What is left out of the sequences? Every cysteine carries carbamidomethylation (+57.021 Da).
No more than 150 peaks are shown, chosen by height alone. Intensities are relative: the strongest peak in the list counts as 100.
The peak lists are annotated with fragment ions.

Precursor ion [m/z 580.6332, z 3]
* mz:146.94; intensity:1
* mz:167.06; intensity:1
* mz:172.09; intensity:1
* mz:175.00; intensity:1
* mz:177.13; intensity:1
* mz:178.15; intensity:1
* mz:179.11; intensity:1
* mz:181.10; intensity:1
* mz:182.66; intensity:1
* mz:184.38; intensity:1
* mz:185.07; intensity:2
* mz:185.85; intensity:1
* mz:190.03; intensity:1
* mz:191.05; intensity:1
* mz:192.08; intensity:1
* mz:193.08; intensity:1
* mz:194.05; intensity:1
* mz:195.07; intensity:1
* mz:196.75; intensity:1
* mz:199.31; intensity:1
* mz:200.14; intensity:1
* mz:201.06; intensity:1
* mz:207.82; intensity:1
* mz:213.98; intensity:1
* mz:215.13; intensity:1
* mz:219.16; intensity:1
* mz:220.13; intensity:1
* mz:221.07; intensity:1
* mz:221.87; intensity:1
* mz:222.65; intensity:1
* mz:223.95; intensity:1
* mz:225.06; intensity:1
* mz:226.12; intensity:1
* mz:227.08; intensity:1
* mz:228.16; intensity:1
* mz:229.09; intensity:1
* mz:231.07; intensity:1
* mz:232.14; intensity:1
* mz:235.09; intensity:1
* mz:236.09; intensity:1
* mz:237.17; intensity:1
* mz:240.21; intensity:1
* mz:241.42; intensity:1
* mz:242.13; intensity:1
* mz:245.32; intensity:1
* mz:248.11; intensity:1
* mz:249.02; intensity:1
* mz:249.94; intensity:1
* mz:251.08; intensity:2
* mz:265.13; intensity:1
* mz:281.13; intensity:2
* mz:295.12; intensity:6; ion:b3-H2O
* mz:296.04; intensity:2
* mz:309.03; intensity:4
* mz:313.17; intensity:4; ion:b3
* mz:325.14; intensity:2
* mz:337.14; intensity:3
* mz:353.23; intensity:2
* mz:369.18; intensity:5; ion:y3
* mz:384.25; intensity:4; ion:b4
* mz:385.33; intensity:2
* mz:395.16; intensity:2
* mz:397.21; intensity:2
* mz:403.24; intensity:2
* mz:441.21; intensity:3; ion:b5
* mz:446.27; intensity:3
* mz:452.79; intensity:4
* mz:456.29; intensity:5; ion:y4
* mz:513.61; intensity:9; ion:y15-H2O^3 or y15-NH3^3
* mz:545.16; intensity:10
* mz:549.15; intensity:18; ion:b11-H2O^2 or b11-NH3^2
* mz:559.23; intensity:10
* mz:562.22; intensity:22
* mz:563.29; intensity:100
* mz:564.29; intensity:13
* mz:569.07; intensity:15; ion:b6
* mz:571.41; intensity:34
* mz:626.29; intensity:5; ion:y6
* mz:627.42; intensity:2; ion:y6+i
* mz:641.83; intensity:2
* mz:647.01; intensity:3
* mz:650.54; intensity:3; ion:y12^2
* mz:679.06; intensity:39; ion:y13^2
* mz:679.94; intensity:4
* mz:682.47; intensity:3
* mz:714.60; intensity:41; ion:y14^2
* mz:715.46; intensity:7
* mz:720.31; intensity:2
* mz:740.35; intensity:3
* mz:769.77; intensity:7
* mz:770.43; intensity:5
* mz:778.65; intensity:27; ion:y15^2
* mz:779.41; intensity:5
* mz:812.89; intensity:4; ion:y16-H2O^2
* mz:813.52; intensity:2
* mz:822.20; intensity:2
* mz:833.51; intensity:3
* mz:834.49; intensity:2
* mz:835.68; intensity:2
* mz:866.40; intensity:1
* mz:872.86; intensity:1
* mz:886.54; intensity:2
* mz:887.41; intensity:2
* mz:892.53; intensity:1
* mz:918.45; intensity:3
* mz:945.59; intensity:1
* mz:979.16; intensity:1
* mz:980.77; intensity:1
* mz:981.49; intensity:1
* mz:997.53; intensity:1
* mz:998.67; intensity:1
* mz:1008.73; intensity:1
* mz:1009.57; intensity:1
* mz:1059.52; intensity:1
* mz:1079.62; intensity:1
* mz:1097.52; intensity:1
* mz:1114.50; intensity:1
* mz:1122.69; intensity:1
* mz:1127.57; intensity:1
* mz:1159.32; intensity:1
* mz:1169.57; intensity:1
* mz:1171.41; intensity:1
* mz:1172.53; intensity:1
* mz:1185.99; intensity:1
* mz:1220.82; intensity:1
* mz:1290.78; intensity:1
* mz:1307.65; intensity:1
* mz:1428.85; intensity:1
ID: [Delta:H(2)C(2)]-ASQAGQTALM[Oxidation]LAVSHGR - 85% / something unlisted - 15%
Modified residues: an acetaldehyde adduct on the N-terminus and oxidation on M10
Bond coverage: 8 of 16

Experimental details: Sampled organism(s): Homo sapiens. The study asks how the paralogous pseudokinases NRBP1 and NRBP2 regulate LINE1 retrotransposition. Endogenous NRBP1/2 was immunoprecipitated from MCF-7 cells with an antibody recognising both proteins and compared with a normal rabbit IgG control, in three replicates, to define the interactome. Cleavage enzyme: trypsin. Fragment m/z values are accurate only to about 0.5.